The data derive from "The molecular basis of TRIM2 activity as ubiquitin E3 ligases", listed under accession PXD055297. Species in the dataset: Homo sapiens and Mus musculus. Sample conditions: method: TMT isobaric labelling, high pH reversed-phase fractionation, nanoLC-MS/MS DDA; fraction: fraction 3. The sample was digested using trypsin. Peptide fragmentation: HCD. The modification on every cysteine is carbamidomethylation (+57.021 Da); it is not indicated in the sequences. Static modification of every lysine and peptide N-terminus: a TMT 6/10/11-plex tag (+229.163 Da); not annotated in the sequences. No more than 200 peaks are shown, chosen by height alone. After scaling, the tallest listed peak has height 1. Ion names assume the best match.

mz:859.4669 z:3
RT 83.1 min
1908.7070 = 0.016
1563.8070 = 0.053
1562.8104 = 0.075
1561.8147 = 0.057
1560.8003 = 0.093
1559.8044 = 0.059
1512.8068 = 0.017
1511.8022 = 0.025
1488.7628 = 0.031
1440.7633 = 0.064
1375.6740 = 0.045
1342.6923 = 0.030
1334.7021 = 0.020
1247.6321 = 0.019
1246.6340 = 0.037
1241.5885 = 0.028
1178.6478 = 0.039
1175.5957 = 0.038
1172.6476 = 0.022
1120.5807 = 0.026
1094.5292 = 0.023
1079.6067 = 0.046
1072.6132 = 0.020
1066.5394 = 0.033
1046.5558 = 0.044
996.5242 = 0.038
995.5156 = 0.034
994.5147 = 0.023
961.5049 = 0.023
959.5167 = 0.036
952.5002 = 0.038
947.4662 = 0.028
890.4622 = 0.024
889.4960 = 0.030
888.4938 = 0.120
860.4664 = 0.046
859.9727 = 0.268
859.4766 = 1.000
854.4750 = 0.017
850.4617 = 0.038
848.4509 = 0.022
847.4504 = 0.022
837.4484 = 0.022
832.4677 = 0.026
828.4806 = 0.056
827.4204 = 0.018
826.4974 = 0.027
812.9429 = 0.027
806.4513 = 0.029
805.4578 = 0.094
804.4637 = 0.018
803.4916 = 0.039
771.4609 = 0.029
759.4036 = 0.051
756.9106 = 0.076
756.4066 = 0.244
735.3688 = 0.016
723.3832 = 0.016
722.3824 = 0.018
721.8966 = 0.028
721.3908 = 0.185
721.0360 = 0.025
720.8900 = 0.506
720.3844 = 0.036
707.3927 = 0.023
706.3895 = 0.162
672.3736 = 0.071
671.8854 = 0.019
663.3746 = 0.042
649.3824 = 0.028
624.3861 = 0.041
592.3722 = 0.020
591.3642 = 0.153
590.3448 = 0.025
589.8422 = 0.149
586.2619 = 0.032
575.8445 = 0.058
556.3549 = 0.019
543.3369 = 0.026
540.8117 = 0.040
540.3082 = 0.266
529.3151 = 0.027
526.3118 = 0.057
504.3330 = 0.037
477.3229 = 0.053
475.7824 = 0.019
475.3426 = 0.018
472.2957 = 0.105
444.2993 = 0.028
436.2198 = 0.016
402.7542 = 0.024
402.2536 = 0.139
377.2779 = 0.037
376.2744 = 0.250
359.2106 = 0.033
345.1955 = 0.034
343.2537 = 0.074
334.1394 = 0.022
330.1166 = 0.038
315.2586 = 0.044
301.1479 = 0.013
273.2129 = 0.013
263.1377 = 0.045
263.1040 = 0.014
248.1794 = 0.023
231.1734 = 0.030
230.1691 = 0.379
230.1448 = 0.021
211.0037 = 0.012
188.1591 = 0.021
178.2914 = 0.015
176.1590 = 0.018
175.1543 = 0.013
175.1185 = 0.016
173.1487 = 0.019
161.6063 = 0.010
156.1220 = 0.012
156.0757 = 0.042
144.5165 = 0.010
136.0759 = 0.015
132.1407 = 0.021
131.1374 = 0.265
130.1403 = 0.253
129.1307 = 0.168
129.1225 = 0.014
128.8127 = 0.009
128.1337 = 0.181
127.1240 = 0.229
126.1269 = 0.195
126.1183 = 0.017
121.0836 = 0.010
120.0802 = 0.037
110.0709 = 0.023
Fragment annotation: b8++ 720.8900 | cleaved tag 230.1691 | b5++ 540.3082 | reporter ion 131.1374 | reporter ion 130.1403 | y1 376.2744 | b9++ 756.4066 | reporter ion 127.1240 | reporter ion 126.1269 | b8++ iso1 721.3908 | reporter ion 128.1337 | reporter ion 129.1307 | y4 706.3895 | y3 591.3642 | b6++ 589.8422 | b3++ 402.2536 | y6-CH4SO 888.4938 | y5 805.4578 | b9++ iso1 756.9106 | y12-CH4SO 1562.8104 | b8 1440.7633 | y12-CH4SO iso1 1563.8070 | b5 1079.6067 | b7++ 663.3746 | b5++ iso1 540.8117 | b3 803.4916 | y6 952.5002 | Imm-F 120.0802 | y1 iso1 377.2779 | y2 504.3330 | y6-CH4SO iso1 889.4960 | cleaved tag iso1 231.1734 | b8++ iso2 721.8966 | b10++ 812.9429 | b9 1511.8022 | b6++ iso1 590.3448 | b3++ iso1 402.7542 | y4 iso1 707.3927 | internal-FDA 334.1394 | reporter ion iso1 132.1407 | y10-CH4SO 1334.7021 | y8-CH4SO 1072.6132 | y3 iso1 592.3722 | b4++ 475.7824 | reporter ion 126.1183 | b9 iso1 1512.8068 | Imm-F iso1 121.0836
Match: KTDFEVFDALM(+15.99)VDSQK, confident
PTMs: oxidation on M11; Elemental formula: C107[13C]12H189N22[15N]3O35S; Error: -0.9 ppm; Matched intensity: 56%; Cleavages seen: 13 of 15; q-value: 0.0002; Observed mass: 2575.379 Da